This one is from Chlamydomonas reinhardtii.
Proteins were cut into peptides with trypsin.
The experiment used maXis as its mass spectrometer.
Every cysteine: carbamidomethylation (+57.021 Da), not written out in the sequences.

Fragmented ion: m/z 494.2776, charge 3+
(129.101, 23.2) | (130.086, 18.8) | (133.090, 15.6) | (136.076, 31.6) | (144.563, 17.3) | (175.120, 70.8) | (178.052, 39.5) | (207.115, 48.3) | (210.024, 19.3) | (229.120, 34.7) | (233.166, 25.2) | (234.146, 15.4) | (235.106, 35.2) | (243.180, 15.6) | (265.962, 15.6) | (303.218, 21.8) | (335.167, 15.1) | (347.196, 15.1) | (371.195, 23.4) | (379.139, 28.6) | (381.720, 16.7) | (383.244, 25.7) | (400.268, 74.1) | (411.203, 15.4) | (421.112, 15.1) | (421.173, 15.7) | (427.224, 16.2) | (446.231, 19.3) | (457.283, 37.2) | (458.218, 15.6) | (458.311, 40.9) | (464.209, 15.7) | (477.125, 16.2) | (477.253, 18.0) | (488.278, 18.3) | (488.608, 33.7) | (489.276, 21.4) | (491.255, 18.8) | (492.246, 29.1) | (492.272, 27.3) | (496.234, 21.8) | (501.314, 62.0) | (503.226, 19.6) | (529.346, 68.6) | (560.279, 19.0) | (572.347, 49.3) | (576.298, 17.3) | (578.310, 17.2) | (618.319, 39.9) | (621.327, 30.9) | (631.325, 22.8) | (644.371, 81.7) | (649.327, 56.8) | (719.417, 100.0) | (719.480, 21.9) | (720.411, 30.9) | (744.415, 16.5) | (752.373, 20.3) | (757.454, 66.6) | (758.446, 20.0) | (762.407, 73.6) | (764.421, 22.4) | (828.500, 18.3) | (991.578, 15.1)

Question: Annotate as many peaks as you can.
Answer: {"y1": 175.120, "y2": 303.218, "y3-NH3": 383.244, "y3": 400.268, "prec-H2O+++": 488.278, "prec-NH3+++": 488.608, "b5": 491.255, "y4": 501.314, "b6-H2O": 560.279, "y5": 572.347, "b7-H2O": 631.325, "b7": 649.327, "y6": 719.417, "b8-H2O": 744.415, "b8": 762.407}

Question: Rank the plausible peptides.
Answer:
#1 KGTGFSALFATPKR (confident)

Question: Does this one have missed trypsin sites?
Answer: 2, located after K1 and K13.

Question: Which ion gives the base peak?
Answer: Assignment for m/z 719.417: y6, i.e. the last 6 residues (FATPKR), charge 1+.

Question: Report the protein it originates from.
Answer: Uncharacterized protein (CHLRE_02g081250v5, A0A2K3E0L8), residues 597 to 610.

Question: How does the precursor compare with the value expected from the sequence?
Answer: The error is -6.0 ppm, given a calculated m/z of 494.2805.